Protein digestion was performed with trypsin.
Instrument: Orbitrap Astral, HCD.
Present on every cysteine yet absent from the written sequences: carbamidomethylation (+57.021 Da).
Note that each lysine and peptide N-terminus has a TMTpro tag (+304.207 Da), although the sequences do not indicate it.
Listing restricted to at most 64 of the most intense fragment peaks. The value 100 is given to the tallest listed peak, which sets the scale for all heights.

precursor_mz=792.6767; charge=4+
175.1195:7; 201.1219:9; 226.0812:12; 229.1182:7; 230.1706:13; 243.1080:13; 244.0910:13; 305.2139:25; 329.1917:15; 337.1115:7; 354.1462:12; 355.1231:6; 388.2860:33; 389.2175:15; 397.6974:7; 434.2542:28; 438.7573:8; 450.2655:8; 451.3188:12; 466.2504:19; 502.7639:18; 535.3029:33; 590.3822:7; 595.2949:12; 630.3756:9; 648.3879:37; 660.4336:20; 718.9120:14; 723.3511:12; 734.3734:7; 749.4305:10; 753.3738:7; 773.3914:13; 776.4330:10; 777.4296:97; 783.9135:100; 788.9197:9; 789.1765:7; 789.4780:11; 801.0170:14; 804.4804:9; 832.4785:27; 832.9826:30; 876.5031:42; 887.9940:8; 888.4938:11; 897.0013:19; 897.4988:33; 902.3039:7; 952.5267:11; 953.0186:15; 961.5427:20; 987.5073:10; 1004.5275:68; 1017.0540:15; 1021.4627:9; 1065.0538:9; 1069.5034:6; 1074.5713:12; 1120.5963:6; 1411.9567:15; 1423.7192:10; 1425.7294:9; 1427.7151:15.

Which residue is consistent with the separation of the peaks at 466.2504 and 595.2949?
Gap 129.0445: glutamate (E), residue mass 129.0426.

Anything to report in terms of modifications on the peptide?
No, there is none to report.

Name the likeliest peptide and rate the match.
ETLEVENQQEGGLKPLAQEHGPR
Estimated confidence: very strong
Next best: none

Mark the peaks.
175.1195 y1
329.1917 y3
466.2504 y4
595.2949 y5
723.3511 y6
397.6974 y7²⁺
1004.5275 y9
502.7639 y9²⁺
718.9120 y10²⁺
832.4785 y13²⁺
897.0013 y14²⁺
434.2542 b1
535.3029 b2
648.3879 b3
777.4296 b4
876.5031 b5
987.5073 y9-NH3
887.9940 y14-H2O²⁺
888.4938 y14-NH3²⁺
952.5267 y15-NH3²⁺
630.3756 b3-H2O
749.4305 a4
201.1219 internal EV-CO
226.0812 internal EN-H2O
229.1182 internal EV
243.1080 internal NQ
244.0910 internal EN
660.4336 internal GGLK
305.2139 tag ion
832.9826 y13²⁺ iso1
897.4988 y14²⁺ iso1

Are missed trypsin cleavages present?
The peptide contains none.

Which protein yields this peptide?
NAC-alpha domain-containing protein 1 (NACAD, O15069), residues 1072 to 1094.

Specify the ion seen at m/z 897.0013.
m/z 897.0013 is due to y14²⁺, that is, the last 14 residues (EGGLKPLAQEHGPR), charge 2+.

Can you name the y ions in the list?
y1, y3, y4, y5, y6, y7, y9, y10, y13 and y14.